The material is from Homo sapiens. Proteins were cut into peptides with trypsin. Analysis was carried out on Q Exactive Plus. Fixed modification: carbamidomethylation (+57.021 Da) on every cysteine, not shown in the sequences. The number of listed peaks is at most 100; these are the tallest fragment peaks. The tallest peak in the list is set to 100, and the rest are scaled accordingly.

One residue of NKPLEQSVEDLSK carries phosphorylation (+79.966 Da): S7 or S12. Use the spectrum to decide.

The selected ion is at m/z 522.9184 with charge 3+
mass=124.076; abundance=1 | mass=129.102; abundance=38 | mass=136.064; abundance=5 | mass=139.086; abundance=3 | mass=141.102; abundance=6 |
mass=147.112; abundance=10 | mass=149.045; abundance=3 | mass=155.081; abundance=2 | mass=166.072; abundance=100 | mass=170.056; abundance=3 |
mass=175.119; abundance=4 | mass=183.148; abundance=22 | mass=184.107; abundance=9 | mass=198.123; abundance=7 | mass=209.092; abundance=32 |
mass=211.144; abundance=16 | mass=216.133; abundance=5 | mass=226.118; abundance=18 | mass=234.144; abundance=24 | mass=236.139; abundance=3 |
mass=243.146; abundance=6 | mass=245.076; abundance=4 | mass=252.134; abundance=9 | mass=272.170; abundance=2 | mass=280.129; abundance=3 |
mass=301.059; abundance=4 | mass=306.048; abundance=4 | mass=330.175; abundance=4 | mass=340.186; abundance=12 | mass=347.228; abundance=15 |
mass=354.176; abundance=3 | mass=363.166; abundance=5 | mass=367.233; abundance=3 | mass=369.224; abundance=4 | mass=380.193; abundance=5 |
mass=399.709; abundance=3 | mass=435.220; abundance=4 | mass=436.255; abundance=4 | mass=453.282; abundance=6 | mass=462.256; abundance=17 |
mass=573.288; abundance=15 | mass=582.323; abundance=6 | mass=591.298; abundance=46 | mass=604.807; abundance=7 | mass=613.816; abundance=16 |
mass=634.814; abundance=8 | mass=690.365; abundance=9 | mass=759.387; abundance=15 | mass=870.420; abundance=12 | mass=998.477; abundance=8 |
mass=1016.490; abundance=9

NKPLEQS[+79.9663]VEDLSK, with S7 as the site. Looking at y2 at 234.144, y4 at 462.256 and y5 at 591.298, the match is with S7, not with S12.

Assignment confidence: confident
Ion assignments: 129.10 y1-H2O | 147.11 y1 | 216.13 y2-H2O | 226.12 b2-NH3 | 234.14 y2 | 243.15 b2 | 340.19 PLE internal | 347.23 y3 | 380.19 y7-H3PO4 2+ | 436.26 b4-NH3 | 453.28 b4 | 462.26 y4 | 573.29 y5-H2O | 582.32 b5 | 591.30 y5 | 613.82 y11-H3PO4 2+ | 690.37 y6 | 759.39 y7-H3PO4 | 1016.49 y9-H3PO4